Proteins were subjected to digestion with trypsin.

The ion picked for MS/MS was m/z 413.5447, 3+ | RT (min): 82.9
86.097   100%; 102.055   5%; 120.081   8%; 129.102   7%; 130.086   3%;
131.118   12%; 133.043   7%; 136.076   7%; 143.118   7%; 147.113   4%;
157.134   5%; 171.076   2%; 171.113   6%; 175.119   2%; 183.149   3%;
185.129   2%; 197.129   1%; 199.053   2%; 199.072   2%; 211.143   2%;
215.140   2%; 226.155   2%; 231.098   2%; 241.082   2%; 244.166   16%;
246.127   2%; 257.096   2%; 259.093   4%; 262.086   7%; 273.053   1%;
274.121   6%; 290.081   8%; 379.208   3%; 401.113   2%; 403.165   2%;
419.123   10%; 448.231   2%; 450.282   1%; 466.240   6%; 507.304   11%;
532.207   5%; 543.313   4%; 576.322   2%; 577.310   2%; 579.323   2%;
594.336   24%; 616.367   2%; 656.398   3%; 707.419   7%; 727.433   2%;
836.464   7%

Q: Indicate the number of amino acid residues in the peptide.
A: The peptide has 10 residues.

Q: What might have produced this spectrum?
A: LC(cam)EEISGFRK [0.99]

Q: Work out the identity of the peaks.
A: 86.10 immonium L/I; 102.06 immonium E; 120.08 immonium F; 129.10 y1-H2O+; 130.09 y1-NH3+; 133.04 immonium C(cam); 147.11 y1+; 231.10 internal EE-CO; 241.08 internal EE-H2O; 246.13 a2+; 259.09 internal EE; 262.09 internal C(cam)E-CO; 274.12 b2+; 290.08 internal C(cam)E; 401.11 internal C(cam)EE-H2O; 403.17 b3+; 419.12 internal C(cam)EE; 448.23 internal SGFR; 450.28 y3+; 507.30 y4+; 532.21 b4+; 576.32 y5-H2O+; 577.31 y5-NH3+; 594.34 y5+; 707.42 y6+; 836.46 y7+